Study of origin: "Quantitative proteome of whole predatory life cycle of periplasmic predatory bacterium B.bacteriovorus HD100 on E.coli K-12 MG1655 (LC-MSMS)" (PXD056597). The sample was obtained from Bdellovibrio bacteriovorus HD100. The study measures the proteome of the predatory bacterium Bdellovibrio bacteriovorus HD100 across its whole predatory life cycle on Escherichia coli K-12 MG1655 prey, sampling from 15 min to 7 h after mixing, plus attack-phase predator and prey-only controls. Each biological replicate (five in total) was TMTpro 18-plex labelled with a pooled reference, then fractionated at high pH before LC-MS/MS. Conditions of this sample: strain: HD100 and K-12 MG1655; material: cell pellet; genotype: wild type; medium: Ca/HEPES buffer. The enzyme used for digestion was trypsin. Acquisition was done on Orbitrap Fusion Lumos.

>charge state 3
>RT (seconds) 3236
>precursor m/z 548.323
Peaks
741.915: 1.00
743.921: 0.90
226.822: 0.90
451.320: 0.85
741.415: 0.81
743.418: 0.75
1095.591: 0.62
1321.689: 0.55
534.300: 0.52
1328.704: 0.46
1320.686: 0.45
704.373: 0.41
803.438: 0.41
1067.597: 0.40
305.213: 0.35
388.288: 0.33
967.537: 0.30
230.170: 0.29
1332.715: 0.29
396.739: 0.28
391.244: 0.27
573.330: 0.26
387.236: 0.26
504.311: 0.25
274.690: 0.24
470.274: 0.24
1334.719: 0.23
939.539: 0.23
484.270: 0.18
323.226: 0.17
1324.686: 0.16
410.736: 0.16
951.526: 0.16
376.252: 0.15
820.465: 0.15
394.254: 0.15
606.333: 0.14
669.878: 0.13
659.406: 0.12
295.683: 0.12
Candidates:
#1 [+304.2071]-REMVFQPK[+304.2071], almost certain
Modifications: a TMTpro tag on the N-terminus and a TMTpro tag on K8
Molecular formula: C62[13C]14H125N15[15N]4O18S
Share of listed intensity explained: 33%
Bond coverage: 5 of 7
Protein: Translation initiation factor IF-2 (infB, Q6MMS6)
Observed mass: 1641.947 Da
Fragment matches:
451.320: y1
274.690: y2^2+
295.683: b2^2+
820.465: b4
410.736: b4^2+
967.537: b5
484.270: b5^2+
1095.591: b6
659.406: y3-NH3
573.330: b2-NH3
704.373: b3-NH3
803.438: b4-NH3
939.539: a5
1067.597: a6
305.213: tag ion